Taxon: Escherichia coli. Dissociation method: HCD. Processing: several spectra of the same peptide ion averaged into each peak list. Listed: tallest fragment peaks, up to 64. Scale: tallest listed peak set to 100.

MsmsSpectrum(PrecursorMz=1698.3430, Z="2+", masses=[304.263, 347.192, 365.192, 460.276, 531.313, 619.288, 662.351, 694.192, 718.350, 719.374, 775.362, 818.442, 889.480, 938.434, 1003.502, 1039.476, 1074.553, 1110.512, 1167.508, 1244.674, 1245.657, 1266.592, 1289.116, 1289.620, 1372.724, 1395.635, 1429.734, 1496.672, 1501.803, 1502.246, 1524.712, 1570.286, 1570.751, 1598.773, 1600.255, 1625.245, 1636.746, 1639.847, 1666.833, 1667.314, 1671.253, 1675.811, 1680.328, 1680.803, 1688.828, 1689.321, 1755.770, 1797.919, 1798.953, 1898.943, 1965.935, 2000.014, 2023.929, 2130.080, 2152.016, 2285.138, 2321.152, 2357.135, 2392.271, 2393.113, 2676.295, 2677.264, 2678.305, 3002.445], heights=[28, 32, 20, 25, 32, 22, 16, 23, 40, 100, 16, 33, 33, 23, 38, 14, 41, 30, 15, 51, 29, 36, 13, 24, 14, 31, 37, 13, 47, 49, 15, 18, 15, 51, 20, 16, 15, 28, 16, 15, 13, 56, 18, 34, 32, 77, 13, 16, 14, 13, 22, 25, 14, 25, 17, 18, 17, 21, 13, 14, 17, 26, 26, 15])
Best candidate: TPGHPEVGYTAGVETTTGPLGQ[Deamidated]GIANAVGMAIAEK [0.95]; TPGHPEVGYTAGVETTTGPLGQGIAN[Deamidated]AVGMAIAEK [0.05]
PTMs: deamidation on Q22
Molecular formula: C147H235N39O51S
From protein: Transketolase 1 (tktA, P27302)
Position in protein: 97-131
Residues the ladder does not order: T1-G3, P5-E6, T17-G18, P19-L20, G21-Q22, G23-I24, A33-E34
Matched peaks for the leading candidate:
347.192: y3
460.276: y4
531.313: y5
619.288: b6
662.351: y6
718.350: b7
719.374: y7
775.362: b8
818.442: y8
889.480: y9
938.434: b9
1003.502: y10
1039.476: b10
1074.553: y11
1110.512: b11
1167.508: b12
1244.674: y13
1245.657: y13 isotope
1266.592: b13
1289.620: b27^2
1395.635: b14
1496.672: b15
1502.246: y31^2
1570.751: y32^2
1625.245: b34^2
1680.803: b17-H2O
1689.321: precursor-H2O^2
1755.770: b18
1798.953: y19
1965.935: b20
2130.080: y22
2152.016: b22
2357.135: y25
2393.113: b25
2677.264: b28
2678.305: y28